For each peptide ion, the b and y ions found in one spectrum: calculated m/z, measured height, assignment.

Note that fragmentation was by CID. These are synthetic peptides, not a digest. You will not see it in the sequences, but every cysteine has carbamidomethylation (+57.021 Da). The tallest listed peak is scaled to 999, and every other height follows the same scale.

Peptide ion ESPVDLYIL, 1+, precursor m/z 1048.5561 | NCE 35
314.135 <1> b3
408.249 <2> y3
413.203 <6> b4
521.333 <11> y4
528.230 <25> b5
636.360 <10> y5
641.314 <132> b6
735.429 <4> y6
804.377 <492> b7
832.482 <152> y7
917.461 <999> b8
919.513 <4> y8

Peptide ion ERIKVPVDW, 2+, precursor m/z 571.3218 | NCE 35
205.097 <27> y1
264.169 <1> b4^2+
286.151 <31> b2
313.703 <19> b5^2+
320.124 <209> y2
362.229 <45> b6^2+
372.208 <1> y6^2+
399.235 <17> b3
411.763 <156> b7^2+
469.277 <999> b8^2+
506.801 <280> y8^2+
516.245 <416> y4
527.330 <111> b4
615.314 <43> y5
626.398 <461> b5
723.451 <30> b6
743.409 <9> y6
822.520 <215> b7
856.493 <24> y7
937.547 <58> b8
1012.594 <1> y8

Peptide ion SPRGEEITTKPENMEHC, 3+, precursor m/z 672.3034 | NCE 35
316.107 <98> y2
341.193 <48> b3
385.196 <11> b7^2+
398.215 <8> b4
410.142 <14> y6^2+
445.150 <40> y3
458.668 <161> y7^2+
486.243 <41> b9^2+
522.716 <102> y8^2+
527.257 <76> b5
550.291 <65> b10^2+
573.239 <182> y9^2+
576.190 <95> y4
598.817 <136> b11^2+
623.763 <234> y10^2+
656.300 <268> b6
663.338 <586> b12^2+
680.305 <30> y11^2+
690.233 <90> y5
720.360 <17> b13^2+
744.827 <36> y12^2+
769.384 <308> b7
785.880 <51> b14^2+
819.276 <59> y6
850.401 <278> b15^2+
870.432 <218> b8
916.329 <999> y7
918.931 <250> b16^2+
964.435 <20> y16^2+
971.479 <366> b9
1044.424 <26> y8
1099.574 <90> b10
1145.471 <44> y9
1196.627 <10> b11
1246.519 <5> y10

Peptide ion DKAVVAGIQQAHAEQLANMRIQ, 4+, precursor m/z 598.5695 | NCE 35
244.129 <8> b2
257.155 <2> b5^2+
260.160 <28> y2
274.155 <5> y4^2+
292.674 <2> b6^2+
315.166 <3> b3
321.184 <4> b7^2+
331.176 <44> y5^2+
366.695 <39> y6^2+
377.727 <14> b8^2+
414.235 <24> b4
416.262 <90> y3
423.237 <24> y7^2+
441.756 <11> b9^2+
473.584 <15> b14^3+
487.266 <10> y8^2+
503.925 <3> y13^3+
505.785 <21> b10^2+
513.303 <16> b5
541.304 <37> b11^2+
546.611 <8> y14^3+
547.302 <112> y4
584.305 <32> y15^3+
584.340 <32> b6
587.306 <40> y10^2+
603.313 <2> y16^3+
609.833 <9> b12^2+
641.362 <39> b7
645.352 <30> b13^2+
655.835 <9> y11^2+
660.014 <123> y18^3+
661.345 <642> y5
691.354 <15> y12^2+
693.037 <12> y19^3+
711.372 <235> b20^3+
716.716 <49> y20^3+
732.382 <135> y6
754.446 <25> b8
755.383 <38> y13^2+
759.415 <8> y21^3+
773.902 <999> b15^2+
819.412 <36> y14^2+
830.444 <663> b16^2+
845.466 <21> y7
865.963 <163> b17^2+
882.504 <4> b9
904.465 <2> y16^2+
922.984 <83> b18^2+
939.984 <3> y17^2+
973.525 <2> y8
988.505 <1> b19^2+
989.518 <2> y18^2+
1010.563 <1> b10
1066.555 <1> b20^2+
1074.571 <1> y20^2+
1081.600 <1> b11
1102.567 <1> y9
1218.659 <1> b12
1418.739 <1> b14